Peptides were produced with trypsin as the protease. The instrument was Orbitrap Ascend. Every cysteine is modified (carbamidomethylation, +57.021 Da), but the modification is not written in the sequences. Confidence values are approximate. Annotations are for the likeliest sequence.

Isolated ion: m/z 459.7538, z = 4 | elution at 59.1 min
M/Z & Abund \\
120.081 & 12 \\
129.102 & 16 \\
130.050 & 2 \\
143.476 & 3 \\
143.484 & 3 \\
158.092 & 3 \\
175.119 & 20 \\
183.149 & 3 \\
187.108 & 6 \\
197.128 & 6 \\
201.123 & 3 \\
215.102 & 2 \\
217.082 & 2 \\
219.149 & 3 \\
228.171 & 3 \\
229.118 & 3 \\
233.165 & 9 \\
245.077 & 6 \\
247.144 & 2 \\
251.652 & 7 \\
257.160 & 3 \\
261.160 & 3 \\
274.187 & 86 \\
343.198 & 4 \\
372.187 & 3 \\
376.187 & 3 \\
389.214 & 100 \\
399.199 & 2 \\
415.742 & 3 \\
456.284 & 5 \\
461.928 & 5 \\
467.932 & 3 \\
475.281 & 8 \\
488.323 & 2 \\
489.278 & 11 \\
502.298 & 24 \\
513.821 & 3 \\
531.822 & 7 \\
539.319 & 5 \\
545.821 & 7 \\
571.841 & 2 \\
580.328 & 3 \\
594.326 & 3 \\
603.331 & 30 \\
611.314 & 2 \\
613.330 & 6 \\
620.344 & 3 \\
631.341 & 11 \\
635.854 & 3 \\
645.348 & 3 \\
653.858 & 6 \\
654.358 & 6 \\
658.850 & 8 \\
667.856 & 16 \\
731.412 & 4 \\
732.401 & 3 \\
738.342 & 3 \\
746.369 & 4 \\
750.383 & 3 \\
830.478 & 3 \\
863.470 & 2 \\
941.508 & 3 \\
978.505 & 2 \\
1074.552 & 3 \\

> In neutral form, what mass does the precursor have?
With 1.00728 as the proton mass, (m/z − 1.00728) × 4 = 1834.986 Da.

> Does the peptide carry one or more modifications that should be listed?
Yes, the peptide has oxidation on M5.

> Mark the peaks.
{"y1 +R": 175.119, "y2 +V": 274.187, "y3 +D": 389.214, "y4 +I": 502.298, "y4++": 251.652, "y5 +E": 631.341, "y6 +D": 746.369, "b2 +KV": 228.171, "b3 +D": 343.198, "b4 +L": 456.284, "b6 +M(+15.99)K": 731.412, "b7 +V": 830.478, "b7++": 415.742, "b8++ +F": 489.278, "b9++ +L": 545.821, "b10++ +D": 603.331, "b11++ +E": 667.856, "y1-NH3": 158.092, "y2-NH3": 257.160, "y3-NH3": 372.187, "y5-H2O": 613.330, "b5-CH4SO": 539.319, "b10-H2O++": 594.326, "b11-H2O++": 658.850, "int(VD-CO)": 187.108, "int(DL-CO)": 201.123, "int(VD)": 215.102, "int(DE-CO)": 217.082, "int(VF-CO)": 219.149, "int(DL)": 229.118, "int(FL-CO)": 233.165, "int(DE)": 245.077, "int(VF)": 247.144, "int(FL)": 261.160, "int(FLD)": 376.187, "int(KVFL)": 488.323, "imm(F)": 120.081}

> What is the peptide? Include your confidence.
KVDLM(+15.99)KVFLDEIDVR
Probability correct: 99%
Next best: none found

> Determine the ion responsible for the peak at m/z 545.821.
The peak at m/z 545.821 is the ion b9++, which here means the first 9 residues (KVDLMKVFL), charge 2+.

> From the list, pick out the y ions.
y1, y2, y3, y4, y5 and y6.